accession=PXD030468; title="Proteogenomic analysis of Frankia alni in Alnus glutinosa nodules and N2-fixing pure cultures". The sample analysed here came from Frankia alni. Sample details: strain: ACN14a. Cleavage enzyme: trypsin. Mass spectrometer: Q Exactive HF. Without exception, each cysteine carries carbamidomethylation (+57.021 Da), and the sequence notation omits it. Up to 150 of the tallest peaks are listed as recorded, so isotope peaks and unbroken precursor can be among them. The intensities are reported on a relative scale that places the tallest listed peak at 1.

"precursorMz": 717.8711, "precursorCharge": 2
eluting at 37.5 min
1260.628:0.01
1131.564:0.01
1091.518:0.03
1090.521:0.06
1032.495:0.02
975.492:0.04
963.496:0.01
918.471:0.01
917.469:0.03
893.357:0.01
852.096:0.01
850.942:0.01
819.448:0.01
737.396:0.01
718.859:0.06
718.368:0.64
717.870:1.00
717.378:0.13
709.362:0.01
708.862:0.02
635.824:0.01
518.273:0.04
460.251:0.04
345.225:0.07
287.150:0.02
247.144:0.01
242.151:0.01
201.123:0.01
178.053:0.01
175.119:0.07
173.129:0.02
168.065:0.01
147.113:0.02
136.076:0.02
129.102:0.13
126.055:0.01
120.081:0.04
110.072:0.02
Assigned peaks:
Imm-F	120.081
y_1	175.119
b_2-NH3	287.150
y_3	345.225
y_4	460.251
b_4	518.273
y_11-NH3^2+	635.824
parent-H2O^2+	708.862
parent-H2O^2+ isotope	709.362
parent^2+	717.870
parent^2+ isotope	718.368
y_8	917.469
y_8 isotope	918.471
b_8	975.492
y_9	1032.495
b_9	1090.521
b_9 isotope	1091.518
y_10	1131.564
b_11	1260.628
Hits: {"FRVDLTQDDAVR": "99%"}
Modified residues: none | Formula: C61H99N19O21 | Error: +0.9 ppm | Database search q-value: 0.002 | Protein match: Proteasome subunit beta (prcB, Q0RLT7) | Protein positions: 201-212 | Taxon: Frankia alni | Precursor neutral mass: 1433.728 Da